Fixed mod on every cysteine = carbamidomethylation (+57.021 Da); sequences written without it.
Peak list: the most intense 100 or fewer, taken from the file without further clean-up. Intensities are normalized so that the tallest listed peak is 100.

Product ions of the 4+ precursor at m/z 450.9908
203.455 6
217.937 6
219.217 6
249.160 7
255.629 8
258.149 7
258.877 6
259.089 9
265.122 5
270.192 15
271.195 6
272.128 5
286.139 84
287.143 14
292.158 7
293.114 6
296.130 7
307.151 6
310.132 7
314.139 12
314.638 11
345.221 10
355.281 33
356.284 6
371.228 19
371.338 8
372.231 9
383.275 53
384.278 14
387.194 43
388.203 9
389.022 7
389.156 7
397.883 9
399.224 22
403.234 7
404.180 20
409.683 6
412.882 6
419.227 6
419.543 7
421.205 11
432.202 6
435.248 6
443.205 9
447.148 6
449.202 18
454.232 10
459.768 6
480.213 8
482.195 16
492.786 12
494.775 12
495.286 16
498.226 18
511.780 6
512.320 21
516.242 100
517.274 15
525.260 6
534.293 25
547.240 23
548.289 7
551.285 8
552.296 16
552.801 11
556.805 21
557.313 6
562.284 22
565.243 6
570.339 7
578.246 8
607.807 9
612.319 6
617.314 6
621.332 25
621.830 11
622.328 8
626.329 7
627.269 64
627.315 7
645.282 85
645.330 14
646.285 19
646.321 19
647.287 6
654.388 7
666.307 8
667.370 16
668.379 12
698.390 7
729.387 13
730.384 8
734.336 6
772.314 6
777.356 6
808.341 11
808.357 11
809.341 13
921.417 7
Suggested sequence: RLLEGEDAHLTQYKK
Estimated probability: 0.99
Other possibilities: none in contention
Modifications: none
Elemental formula: C79H129N23O25
Calculated monoisotopic mass: 1799.9530 Da
Precursor error: -10.5 ppm
Matched intensity: 18%
Bond coverage: 6 of 14
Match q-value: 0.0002
From protein: Keratin, type I cytoskeletal 17 (KRT17, Q04695)
Protein's organism: Homo sapiens
Neutral mass: 1799.934 Da
Fragment annotation:
  667.370 y5
  494.775 y8++
  552.296 y9++
  645.330 y11++
  270.192 b2
  383.275 b3
  512.320 b4
  698.390 b6
  607.807 y10-H2O++
  495.286 b4-NH3
  355.281 a3
  271.195 b2 isotope
  356.284 a3 isotope
  384.278 b3 isotope
  552.801 y9++ isotope
  668.379 y5 isotope

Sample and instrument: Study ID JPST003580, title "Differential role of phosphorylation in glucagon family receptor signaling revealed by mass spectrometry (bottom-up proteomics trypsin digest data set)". Organism(s): Homo sapiens. Conditions of this sample: strain: FreeStyle 293-F; material: cells; treatment: glucagon (1-29); dose: 1 µM; time: 10 min. The protein sample was treated with trypsin for digestion.